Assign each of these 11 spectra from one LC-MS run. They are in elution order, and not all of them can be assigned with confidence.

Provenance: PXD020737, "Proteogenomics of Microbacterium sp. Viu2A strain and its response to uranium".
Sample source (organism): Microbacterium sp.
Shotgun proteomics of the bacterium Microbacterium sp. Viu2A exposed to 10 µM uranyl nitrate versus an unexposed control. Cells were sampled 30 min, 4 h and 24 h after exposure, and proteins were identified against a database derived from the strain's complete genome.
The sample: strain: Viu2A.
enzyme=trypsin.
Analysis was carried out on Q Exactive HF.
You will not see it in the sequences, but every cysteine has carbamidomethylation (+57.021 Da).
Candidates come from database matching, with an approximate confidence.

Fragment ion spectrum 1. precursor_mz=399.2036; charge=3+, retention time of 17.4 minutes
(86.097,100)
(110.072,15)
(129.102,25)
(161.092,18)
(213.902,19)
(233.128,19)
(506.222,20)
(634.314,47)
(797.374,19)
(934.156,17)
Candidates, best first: {"ITSPYKDESR": "good"}
Modifications: none | Elemental formula: C51H82N14O19
Matched peaks:
- y4, 506.222
- y5, 634.314
- y6, 797.374
- Imm-L/I, 86.097

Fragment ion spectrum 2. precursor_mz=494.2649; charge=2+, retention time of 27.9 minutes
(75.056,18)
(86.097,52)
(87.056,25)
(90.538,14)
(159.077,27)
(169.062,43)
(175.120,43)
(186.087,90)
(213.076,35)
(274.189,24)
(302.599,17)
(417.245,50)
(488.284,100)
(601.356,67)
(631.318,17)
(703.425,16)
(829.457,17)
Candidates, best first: {"ASNNLAIER": "firm"}
Modifications: none | Elemental formula: C40H70N14O15
Matched peaks:
- y1, 175.120
- y3, 417.245
- y4, 488.284
- y7, 829.457
- b2, 159.077
- Imm-L/I, 86.097
- Imm-N, 87.056

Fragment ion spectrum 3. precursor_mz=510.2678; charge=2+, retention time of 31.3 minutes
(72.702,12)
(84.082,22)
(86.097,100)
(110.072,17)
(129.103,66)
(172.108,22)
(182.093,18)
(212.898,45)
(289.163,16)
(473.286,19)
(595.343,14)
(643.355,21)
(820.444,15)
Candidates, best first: {"QALSM(ox)AINR": "good"}
Modifications: oxidation on M5 | Elemental formula: C41H74N14O14S
Matched peaks:
- y2, 289.163
- y4, 473.286
- y7, 820.444
- y6-CH4SO, 643.355
- b2-H2O, 182.093
- a2, 172.108
- Imm-L/I, 86.097

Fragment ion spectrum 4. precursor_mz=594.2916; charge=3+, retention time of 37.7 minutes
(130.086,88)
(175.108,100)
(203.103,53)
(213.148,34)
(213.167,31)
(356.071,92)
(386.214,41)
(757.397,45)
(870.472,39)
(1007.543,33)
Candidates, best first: {"TTEDNGGVHINSGIPNR": "good"}
Modifications: none | Elemental formula: C72H117N25O28
Matched peaks:
- y3, 386.214
- y7, 757.397
- y8, 870.472
- y9, 1007.543
- b2, 203.103
- a2, 175.108

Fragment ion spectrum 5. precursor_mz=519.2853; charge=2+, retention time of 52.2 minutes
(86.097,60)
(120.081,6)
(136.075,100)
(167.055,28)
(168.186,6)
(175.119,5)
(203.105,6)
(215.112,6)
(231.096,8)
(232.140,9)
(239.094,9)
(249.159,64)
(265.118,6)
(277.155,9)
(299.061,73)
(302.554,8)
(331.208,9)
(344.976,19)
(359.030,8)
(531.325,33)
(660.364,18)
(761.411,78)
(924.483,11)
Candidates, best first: {"LYTESLVGR": "firm"}
Modifications: none | Elemental formula: C46H76N12O15
Matched peaks:
- y1, 175.119
- y2, 232.140
- y3, 331.208
- y5, 531.325
- y6, 660.364
- y7, 761.411
- y8, 924.483
- b2, 277.155
- y2-NH3, 215.112
- a2, 249.159
- int. TE, 231.096
- int. YT, 265.118
- Imm-L/I, 86.097
- Imm-Y, 136.075

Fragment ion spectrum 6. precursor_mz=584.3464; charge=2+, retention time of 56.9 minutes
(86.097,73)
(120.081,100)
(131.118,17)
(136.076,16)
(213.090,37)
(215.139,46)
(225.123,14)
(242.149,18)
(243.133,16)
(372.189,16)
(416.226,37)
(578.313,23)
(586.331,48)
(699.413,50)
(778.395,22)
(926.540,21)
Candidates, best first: {"IQQVLGISPGR": "good"}
Modifications: none | Elemental formula: C51H90N16O15
Matched peaks:
- y4, 416.226
- y6, 586.331
- y7, 699.413
- y9, 926.540
- b2, 242.149
- b2-NH3, 225.123
- Imm-L/I, 86.097

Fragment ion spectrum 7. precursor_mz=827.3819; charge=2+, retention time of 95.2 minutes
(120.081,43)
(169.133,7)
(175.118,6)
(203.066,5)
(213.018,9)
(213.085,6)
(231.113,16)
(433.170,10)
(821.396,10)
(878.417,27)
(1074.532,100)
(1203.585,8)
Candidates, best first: {"SDFTEPVGPSFWER": "good"}
Modifications: none | Elemental formula: C76H104N18O24
Matched peaks:
- y1, 175.118
- y6, 821.396
- y7, 878.417
- y9, 1074.532
- y10, 1203.585
- b2, 203.066
- b4-H2O, 433.170
- Imm-F, 120.081

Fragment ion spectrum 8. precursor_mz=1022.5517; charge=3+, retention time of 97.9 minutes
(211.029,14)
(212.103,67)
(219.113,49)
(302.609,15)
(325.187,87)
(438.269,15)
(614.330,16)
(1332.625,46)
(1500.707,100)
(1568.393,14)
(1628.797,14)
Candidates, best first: {"FAAPNLIVGNTILLKPAPQCPESSSAIEK": "tentative"}
Matched peaks:
- y14, 1500.707
- y15, 1628.797
- b2, 219.113
- b6, 614.330
- int. PN, 212.103
- int. PNL, 325.187
- int. PNLI, 438.269

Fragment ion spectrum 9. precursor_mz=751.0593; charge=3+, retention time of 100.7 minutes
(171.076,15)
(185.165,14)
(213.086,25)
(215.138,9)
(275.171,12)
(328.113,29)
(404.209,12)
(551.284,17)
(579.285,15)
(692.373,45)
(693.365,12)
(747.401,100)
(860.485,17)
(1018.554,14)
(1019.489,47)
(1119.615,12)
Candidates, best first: {"LEAHQLPDDITSALPVFEAGK": "firm"}
Modifications: none | Elemental formula: C101H159N25O33
Matched peaks:
- y3, 275.171
- y4, 404.209
- y5, 551.284
- y7, 747.401
- y8, 860.485
- y10, 1018.554
- y11, 1119.615
- b5, 579.285
- b6, 692.373
- b9, 1019.489
- a2, 215.138
- int. PD, 213.086
- int. PDD, 328.113

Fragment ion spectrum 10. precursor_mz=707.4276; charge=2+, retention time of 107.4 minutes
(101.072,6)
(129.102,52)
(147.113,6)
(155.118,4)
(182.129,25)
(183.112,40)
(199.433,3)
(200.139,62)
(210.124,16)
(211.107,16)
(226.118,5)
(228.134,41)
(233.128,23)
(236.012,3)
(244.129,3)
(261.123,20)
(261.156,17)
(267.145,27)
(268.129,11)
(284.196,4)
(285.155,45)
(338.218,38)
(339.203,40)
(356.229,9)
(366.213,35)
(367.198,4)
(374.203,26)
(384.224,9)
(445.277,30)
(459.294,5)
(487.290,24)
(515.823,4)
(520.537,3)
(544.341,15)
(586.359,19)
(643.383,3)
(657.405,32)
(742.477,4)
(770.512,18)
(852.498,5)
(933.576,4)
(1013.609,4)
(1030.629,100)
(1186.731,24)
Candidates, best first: {"QVGVPYLLVALNK": "firm"}
Modifications: none | Elemental formula: C67H112N16O17
Matched peaks:
- y1, 147.113
- y2, 261.156
- y4, 445.277
- y5, 544.341
- y7, 770.512
- y8, 933.576
- y9, 1030.629
- y9²⁺, 515.823
- b2, 228.134
- b3, 285.155
- b4, 384.224
- y1-H2O, 129.102
- y2-NH3, 244.129
- y3-H2O, 356.229
- y9-NH3, 1013.609
- b2-H2O, 210.124
- b2-NH3, 211.107
- b3-H2O, 267.145
- b3-NH3, 268.129
- b4-H2O, 366.213
- b4-NH3, 367.198
- b8-H2O, 852.498
- a1, 101.072
- a2, 200.139
- int. PY-CO, 233.128
- int. PY, 261.123
- int. LVA, 284.196
- int. PYLL, 487.290
- int. PYLLV, 586.359

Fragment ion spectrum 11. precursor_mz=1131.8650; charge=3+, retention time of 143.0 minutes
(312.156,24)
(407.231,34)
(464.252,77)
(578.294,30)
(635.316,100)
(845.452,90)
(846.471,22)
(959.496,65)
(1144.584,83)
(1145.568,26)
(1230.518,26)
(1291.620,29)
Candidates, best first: {"LGYSAFYPLPDVAFEDMDAFGQNPIGNGPYK": "good"}
Modifications: none | Elemental formula: C158H221N35O47S
Matched peaks:
- y3, 407.231
- y4, 464.252
- y5, 578.294
- y6, 635.316
- y8, 845.452
- y9, 959.496
- y11, 1144.584
- int. PDV, 312.156